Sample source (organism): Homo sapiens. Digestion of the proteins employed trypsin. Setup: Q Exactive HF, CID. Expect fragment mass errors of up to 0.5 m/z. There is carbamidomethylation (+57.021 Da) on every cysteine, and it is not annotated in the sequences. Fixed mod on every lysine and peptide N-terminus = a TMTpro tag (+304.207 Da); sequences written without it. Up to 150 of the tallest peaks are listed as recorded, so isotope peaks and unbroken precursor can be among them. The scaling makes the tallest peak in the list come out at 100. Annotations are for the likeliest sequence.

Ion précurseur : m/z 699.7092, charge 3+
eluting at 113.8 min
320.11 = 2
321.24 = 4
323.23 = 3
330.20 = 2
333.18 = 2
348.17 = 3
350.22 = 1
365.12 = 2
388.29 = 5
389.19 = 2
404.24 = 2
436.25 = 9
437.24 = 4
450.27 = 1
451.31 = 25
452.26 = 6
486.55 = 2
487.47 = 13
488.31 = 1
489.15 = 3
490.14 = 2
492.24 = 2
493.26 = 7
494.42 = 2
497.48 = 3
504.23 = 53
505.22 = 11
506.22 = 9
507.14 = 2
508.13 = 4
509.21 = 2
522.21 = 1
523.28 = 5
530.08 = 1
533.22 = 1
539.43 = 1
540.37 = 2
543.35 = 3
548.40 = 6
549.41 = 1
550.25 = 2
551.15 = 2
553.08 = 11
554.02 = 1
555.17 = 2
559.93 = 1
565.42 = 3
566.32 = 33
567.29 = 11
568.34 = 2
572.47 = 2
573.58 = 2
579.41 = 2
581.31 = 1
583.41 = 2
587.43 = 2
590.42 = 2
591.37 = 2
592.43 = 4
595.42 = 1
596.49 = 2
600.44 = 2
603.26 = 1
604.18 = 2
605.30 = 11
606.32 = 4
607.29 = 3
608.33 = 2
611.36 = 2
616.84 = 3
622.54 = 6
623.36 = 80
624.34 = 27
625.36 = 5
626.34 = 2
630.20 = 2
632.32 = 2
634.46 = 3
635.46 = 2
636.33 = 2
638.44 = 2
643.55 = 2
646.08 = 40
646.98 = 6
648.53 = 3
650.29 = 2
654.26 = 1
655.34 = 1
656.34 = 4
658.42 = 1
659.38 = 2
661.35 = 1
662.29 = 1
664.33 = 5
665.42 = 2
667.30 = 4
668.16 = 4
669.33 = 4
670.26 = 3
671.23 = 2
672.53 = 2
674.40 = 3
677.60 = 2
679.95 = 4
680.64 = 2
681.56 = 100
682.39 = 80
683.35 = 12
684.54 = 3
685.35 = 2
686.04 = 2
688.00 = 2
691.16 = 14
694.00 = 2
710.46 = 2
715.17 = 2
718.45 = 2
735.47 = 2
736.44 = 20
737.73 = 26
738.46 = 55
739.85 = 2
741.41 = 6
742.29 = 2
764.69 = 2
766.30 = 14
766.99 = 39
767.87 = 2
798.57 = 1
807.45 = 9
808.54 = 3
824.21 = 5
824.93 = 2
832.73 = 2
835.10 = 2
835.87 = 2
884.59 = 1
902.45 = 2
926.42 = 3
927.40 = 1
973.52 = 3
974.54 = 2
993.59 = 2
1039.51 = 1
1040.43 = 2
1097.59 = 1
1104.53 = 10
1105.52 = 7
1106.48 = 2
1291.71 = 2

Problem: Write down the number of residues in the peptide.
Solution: The peptide is 14 residues long.

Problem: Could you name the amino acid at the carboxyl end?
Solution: That is lysine (K).

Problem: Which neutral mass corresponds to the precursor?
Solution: Applying (m/z − 1.00728) × 3 yields 2096.106 Da.

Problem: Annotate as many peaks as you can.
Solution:
451.31  y1 +K
566.32  y2 +D
623.36  y3 +G
736.44  y4 +L
807.45  y5 +A
436.25  b1 +M
493.26  b2 +G
590.42  b3 +P
973.52  b7
487.47  b7(2+)
1104.53  b8 +M
553.08  b8(2+)
646.08  b9(2+) +W
681.56  b10(2+) +A
737.73  b11(2+) +L
766.30  b12(2+) +G
605.30  y3-H2O
718.45  y4-H2O
437.24  b1 iso1
452.26  y1 iso1
494.42  b2 iso1
567.29  y2 iso1
624.34  y3 iso1
808.54  y5 iso1
974.54  b7 iso1
1105.52  b8 iso1

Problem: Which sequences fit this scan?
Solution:
1) MGPPSQAMWALGDK [high]

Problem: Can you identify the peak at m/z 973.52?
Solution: Peak m/z 973.52 -> b7: the first 7 residues (MGPPSQA), charge 1+.